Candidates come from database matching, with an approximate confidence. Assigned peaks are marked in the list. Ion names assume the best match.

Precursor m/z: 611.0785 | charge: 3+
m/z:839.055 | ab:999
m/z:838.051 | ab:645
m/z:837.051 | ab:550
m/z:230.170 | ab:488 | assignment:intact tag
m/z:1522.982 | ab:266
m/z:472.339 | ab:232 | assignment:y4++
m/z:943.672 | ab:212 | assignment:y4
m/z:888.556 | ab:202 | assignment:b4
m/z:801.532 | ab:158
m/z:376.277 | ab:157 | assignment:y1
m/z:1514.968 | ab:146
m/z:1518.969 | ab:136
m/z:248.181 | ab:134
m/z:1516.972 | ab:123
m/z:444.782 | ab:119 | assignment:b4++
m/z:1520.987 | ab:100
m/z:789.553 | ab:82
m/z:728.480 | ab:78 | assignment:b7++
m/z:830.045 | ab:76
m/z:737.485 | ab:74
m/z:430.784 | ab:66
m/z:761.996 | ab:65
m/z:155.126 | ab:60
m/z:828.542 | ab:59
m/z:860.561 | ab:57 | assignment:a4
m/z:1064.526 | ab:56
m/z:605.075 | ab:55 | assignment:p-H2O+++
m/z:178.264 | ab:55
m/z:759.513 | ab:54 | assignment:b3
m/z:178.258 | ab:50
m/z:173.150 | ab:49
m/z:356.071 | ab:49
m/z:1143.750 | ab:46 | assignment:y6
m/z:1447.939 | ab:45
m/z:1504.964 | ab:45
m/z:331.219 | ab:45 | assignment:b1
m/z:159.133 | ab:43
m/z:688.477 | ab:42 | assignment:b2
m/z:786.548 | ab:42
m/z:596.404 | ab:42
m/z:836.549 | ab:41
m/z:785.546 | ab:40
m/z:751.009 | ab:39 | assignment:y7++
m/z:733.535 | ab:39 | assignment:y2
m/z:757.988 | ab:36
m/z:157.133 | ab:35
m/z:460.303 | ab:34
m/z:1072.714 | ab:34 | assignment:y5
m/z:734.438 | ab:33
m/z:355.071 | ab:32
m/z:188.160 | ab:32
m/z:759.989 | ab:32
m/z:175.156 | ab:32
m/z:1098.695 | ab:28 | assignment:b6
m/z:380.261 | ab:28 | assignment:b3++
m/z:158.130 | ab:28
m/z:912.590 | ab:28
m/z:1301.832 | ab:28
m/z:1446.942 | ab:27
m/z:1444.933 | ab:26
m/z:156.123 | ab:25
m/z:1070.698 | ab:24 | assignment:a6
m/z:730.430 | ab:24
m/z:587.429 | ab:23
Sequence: (tmt)-TK(tmt)AEPLK(tmt)K(tmt) 0.99
Modifications: a TMT 6/10/11-plex tag on the N-terminus, a TMT 6/10/11-plex tag on K2, a TMT 6/10/11-plex tag on K7 and a TMT 6/10/11-plex tag on K8
Explained intensity: 29%
Cleavages seen: 6 of 7
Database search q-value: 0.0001
Measured neutral mass: 1830.214 Da
Order not shown by the fragments: P5-L6

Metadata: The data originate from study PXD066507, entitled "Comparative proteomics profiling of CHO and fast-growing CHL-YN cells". Sample origin: Cricetulus griseus. The sample: tmt channels: CHO-K1-IgG cells, CHL-YN-IgG cells, lung tissue (triplicates); fraction: 24. The digesting enzyme was trypsin. Acquisition details: instrument Orbitrap Fusion Lumos, fragmentation HCD.